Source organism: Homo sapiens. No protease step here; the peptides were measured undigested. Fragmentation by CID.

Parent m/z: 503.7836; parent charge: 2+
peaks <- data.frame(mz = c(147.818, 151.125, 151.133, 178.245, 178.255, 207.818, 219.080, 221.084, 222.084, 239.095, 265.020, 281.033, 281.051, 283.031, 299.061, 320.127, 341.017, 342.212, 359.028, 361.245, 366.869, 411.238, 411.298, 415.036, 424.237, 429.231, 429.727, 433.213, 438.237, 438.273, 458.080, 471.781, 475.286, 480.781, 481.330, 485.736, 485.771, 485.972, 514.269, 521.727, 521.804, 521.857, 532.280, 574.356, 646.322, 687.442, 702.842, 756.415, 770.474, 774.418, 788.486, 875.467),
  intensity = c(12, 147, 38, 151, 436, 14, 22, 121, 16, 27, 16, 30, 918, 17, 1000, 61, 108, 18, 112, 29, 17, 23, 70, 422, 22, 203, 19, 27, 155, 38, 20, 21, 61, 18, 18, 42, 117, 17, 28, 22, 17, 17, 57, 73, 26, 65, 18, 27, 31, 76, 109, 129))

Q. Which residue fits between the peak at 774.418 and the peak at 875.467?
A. The spacing comes out at 101.049. That corresponds to threonine (T), residue mass 101.048.

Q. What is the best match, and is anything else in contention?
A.
1. AM[Oxidation]TLVNKTL: high

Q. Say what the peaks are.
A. 429.231 = b8-H2O++, 438.237 = b8++, 875.467 = b8, 788.486 = y7, 774.418 = b7, 574.356 = y5, 687.442 = y6, 320.127 = b3, 475.286 = y4, 532.280 = b5, 770.474 = y7-H2O, 361.245 = y3, 514.269 = b5-H2O, 433.213 = b4, 646.322 = b6, 219.080 = b2, 429.727 = b8-NH3++, 342.212 = VNK internal

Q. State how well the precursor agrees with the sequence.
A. The calculated m/z comes out at 503.7837, for an error of -0.2 ppm.